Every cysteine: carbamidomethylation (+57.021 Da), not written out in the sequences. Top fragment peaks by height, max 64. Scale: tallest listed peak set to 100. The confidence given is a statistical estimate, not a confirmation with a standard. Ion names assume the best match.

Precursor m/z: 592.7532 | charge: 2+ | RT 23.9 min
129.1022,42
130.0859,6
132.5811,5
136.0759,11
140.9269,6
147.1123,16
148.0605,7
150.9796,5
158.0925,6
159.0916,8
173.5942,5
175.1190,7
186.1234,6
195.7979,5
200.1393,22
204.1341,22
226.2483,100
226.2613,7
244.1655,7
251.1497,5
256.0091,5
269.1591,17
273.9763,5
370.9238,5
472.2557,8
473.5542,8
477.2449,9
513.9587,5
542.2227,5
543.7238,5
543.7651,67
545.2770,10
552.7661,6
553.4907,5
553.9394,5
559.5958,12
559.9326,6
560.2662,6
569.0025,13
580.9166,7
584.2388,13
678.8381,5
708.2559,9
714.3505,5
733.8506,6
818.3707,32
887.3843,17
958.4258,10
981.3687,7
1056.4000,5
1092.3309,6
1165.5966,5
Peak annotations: 147.1123 -> y1 | 204.1341 -> y2 | 477.2449 -> y4 | 818.3707 -> y7 | 1056.4000 -> y9 | 200.1393 -> b2 | 708.2559 -> b6 | 981.3687 -> b8 | 129.1022 -> y1-H2O | 130.0859 -> y1-NH3 | 186.1234 -> y2-H2O | 887.3843 -> y8-H3PO4 | 958.4258 -> y9-H3PO4 | 269.1591 -> b3-H3PO4 | 543.7651 -> prec-H3PO4^2+ | 584.2388 -> prec-NH3^2+ | 159.0916 -> imm(W)
Potential peptides:
#1 KAS(ph)PEDSWGK [99%]
Mods: phosphorylation on S3
Formula: C48H74N13O20P
Calculated monoisotopic mass: 1183.4911 Da
Backbone bonds with an ion: 6 of 9
Measured neutral mass: 1183.492 Da
Stretches of unproven order: P4-D6, S7-W8

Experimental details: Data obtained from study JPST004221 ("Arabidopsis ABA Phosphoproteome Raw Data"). The sample under study is from Arabidopsis thaliana. Sample conditions: strain: Col-0; genotype: wild type; material: root; treatment: abscisic acid (ABA); dose: 50 µM; time: 0 min; extract: phosphopeptide enrichment (HAMMOC). Digestion enzyme: trypsin. Run on Q Exactive, fragmented with HCD.